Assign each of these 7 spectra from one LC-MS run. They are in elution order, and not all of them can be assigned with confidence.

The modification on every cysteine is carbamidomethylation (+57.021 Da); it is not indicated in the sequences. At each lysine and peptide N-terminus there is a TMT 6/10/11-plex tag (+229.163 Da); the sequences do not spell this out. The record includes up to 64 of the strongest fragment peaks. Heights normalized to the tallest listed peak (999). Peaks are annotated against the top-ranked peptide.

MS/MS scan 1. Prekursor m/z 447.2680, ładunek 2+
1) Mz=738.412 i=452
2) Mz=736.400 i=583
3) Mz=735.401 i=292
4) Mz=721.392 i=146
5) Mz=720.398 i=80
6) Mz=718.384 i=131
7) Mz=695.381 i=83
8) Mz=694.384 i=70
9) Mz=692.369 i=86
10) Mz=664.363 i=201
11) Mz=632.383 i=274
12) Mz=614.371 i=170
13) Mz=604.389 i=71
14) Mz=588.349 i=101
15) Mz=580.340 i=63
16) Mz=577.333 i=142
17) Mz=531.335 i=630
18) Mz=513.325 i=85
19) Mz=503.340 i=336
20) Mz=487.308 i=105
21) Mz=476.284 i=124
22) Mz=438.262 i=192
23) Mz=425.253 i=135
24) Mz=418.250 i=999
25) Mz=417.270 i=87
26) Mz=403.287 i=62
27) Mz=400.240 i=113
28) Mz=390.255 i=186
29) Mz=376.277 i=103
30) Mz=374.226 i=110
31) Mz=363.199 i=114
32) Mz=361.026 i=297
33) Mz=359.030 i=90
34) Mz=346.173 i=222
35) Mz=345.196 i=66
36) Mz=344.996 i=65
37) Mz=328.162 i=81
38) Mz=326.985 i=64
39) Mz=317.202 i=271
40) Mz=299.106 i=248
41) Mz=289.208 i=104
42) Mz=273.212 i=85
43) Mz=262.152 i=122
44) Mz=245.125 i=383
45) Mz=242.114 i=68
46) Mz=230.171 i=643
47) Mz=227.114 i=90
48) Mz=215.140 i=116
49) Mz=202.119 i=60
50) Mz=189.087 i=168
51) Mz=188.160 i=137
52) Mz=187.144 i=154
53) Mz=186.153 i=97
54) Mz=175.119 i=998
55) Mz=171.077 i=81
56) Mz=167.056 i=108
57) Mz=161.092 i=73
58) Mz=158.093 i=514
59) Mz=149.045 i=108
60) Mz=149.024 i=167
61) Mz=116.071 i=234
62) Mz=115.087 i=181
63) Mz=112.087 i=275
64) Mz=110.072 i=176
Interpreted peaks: none
Top candidate: none found
Observed mass: 892.521 Da

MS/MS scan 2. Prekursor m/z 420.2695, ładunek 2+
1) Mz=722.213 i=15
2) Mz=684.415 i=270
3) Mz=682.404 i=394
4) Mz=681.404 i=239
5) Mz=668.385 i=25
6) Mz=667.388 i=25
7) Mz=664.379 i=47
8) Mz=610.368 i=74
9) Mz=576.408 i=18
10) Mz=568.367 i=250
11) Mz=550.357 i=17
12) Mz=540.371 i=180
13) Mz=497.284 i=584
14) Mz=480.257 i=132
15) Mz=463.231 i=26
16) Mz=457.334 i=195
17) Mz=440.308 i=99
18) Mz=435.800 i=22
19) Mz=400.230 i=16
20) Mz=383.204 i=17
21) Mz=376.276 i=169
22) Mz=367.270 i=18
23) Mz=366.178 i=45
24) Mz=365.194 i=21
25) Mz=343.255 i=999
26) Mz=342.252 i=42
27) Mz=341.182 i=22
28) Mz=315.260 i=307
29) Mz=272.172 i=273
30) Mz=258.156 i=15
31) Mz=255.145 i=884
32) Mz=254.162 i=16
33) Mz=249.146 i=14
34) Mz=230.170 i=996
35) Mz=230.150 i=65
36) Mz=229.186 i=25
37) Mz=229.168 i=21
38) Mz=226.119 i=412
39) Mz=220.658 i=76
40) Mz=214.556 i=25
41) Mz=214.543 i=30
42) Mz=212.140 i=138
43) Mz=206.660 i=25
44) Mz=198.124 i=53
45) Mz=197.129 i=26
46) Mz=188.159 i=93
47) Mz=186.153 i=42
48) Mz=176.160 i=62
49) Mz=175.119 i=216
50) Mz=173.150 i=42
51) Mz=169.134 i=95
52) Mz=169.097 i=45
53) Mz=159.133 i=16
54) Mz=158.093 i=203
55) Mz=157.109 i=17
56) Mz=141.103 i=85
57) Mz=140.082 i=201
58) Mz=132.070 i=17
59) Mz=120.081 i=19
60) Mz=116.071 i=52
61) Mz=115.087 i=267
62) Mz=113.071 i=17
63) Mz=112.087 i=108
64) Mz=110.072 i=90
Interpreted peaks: none
Top candidate: no confident match
Observed mass: 838.524 Da

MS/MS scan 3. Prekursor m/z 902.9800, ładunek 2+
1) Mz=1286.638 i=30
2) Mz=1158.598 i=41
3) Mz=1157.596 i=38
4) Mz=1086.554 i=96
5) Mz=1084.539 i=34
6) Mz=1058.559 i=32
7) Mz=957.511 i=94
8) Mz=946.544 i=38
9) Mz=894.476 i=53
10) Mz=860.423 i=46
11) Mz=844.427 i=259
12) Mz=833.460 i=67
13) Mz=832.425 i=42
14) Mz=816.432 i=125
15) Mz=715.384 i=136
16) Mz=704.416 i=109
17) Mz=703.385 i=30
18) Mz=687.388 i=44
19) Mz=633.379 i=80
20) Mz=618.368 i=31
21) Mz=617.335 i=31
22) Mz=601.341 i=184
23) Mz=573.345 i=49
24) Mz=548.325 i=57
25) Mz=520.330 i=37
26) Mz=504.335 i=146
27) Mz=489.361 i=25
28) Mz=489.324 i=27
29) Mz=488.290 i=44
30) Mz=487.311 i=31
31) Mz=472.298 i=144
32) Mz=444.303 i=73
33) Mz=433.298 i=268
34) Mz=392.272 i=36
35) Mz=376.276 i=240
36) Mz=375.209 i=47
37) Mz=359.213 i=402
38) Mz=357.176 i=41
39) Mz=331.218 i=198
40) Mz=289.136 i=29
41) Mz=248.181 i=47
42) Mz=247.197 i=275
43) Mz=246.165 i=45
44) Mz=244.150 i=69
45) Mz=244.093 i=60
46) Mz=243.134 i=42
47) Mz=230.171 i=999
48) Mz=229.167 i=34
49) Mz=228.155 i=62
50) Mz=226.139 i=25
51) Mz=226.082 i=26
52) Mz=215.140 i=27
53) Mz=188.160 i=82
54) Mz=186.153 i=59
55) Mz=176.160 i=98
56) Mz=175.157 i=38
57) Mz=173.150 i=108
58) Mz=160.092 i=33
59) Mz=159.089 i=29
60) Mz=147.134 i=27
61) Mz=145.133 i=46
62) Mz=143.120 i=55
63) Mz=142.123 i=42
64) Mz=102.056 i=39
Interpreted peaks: none
Top candidate: no reliable match
Observed mass: 1803.945 Da

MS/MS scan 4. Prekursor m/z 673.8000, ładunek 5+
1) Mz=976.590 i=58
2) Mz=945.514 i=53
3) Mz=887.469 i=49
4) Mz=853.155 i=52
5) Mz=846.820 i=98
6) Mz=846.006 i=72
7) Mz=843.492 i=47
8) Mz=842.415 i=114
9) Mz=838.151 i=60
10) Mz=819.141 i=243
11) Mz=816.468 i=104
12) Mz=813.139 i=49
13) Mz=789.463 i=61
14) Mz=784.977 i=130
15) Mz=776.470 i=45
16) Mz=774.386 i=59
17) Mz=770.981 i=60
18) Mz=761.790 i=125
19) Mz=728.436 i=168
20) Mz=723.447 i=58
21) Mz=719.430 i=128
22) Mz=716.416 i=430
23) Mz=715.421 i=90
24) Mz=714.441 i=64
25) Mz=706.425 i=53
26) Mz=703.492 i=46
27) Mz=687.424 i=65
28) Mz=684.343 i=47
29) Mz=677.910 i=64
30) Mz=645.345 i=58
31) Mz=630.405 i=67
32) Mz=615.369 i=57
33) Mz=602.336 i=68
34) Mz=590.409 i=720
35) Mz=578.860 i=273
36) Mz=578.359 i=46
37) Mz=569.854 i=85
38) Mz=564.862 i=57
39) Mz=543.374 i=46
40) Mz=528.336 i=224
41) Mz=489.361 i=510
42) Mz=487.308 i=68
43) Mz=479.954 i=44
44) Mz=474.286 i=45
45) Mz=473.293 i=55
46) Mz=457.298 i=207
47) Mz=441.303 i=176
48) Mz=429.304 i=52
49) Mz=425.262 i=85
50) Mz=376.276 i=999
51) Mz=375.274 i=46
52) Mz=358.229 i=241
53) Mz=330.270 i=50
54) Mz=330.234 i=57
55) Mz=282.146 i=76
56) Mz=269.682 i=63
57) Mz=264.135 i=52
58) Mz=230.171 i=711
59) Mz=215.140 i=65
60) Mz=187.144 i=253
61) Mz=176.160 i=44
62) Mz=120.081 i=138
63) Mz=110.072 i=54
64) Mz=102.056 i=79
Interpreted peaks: none
Top candidate: no reliable match
Observed mass: 3363.964 Da

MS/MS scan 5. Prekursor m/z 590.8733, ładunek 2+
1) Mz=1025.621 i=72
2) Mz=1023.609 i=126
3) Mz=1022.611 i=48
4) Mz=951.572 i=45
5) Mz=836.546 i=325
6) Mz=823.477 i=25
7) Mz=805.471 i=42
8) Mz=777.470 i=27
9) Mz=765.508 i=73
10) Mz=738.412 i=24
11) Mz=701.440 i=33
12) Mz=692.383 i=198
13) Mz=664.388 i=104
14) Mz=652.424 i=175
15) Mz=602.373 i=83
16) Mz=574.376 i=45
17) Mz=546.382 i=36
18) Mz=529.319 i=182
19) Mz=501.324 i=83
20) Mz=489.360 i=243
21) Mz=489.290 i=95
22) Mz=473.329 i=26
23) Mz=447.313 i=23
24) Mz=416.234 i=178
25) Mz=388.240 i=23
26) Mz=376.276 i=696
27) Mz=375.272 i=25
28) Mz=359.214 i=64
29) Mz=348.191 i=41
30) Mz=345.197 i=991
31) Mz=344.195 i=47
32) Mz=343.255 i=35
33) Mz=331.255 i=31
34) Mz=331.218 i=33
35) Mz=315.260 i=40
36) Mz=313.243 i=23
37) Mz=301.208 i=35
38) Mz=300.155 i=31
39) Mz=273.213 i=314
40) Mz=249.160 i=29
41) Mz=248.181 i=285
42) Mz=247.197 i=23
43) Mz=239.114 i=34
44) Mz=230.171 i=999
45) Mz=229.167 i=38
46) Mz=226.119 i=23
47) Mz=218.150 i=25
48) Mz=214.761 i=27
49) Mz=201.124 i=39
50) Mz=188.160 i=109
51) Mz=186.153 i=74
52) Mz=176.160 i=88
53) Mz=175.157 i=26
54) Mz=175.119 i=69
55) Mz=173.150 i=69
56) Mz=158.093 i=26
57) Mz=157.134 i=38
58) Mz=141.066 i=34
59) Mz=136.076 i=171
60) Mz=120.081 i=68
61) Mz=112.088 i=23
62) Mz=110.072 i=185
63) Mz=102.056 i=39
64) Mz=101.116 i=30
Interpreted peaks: none
Top candidate: not identified
Observed mass: 1179.732 Da

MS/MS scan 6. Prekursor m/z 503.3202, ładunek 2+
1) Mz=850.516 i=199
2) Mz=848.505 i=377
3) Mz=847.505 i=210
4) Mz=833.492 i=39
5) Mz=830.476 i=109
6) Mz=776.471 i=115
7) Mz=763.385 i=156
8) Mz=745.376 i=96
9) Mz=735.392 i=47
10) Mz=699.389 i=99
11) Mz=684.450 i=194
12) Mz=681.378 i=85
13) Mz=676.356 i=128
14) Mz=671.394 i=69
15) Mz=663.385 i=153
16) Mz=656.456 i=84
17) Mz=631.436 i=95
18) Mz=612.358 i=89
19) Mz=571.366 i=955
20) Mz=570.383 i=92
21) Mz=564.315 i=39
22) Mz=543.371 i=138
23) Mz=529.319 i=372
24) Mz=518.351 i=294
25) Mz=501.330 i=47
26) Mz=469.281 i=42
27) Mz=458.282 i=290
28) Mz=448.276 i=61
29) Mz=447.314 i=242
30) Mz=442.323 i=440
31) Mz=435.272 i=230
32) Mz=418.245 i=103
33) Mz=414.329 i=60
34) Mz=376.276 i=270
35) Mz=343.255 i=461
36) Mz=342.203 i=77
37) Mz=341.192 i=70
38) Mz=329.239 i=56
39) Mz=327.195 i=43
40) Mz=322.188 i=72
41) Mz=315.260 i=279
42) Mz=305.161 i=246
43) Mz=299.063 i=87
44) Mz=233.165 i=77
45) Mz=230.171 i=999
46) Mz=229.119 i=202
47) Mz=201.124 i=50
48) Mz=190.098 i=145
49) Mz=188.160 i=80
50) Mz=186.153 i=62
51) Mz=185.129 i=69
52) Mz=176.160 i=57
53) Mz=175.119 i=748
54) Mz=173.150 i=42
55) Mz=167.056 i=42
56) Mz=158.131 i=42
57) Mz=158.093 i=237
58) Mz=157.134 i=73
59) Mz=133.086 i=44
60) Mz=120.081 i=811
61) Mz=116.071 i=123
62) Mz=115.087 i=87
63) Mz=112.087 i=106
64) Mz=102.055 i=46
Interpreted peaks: none
Top candidate: unidentified
Observed mass: 1004.626 Da

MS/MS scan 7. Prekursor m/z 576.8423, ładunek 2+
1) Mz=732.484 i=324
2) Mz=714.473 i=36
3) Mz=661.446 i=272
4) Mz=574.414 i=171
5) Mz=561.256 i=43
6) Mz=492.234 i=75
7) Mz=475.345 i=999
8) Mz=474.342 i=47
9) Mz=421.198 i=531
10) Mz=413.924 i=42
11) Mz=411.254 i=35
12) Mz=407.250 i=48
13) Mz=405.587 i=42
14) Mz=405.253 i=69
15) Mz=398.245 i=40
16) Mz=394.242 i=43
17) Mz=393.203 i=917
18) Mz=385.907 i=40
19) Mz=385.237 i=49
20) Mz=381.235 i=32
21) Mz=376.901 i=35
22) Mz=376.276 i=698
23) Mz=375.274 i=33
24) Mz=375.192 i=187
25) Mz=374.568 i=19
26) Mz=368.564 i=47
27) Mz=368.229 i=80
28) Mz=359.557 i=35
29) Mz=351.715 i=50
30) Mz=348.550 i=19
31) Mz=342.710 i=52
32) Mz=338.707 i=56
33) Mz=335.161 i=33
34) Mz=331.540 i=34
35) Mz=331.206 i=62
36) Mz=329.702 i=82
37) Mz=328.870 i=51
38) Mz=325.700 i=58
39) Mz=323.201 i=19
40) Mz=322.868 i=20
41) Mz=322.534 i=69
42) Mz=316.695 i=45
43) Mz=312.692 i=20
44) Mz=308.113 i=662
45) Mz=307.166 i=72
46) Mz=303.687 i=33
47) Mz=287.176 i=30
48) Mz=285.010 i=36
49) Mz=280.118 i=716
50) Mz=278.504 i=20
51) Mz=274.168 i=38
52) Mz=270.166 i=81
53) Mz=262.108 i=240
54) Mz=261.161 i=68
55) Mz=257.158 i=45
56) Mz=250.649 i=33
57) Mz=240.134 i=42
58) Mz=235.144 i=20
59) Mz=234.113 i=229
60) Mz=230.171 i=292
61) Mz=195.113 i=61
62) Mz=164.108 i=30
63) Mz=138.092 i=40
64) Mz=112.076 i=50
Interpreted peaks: none
Top candidate: no peptide assigned
Observed mass: 1151.670 Da

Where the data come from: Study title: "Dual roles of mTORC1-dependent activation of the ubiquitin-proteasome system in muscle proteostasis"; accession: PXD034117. Species sampled: Mus musculus. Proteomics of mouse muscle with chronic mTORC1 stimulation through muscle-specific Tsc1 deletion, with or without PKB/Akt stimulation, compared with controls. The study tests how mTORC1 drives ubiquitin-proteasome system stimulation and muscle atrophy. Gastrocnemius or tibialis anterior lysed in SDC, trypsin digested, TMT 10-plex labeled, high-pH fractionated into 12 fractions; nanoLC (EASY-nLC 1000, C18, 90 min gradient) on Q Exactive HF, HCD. Sample conditions: material: skeletal muscle. The digest was prepared with trypsin. Acquisition was done on Q Exactive HF.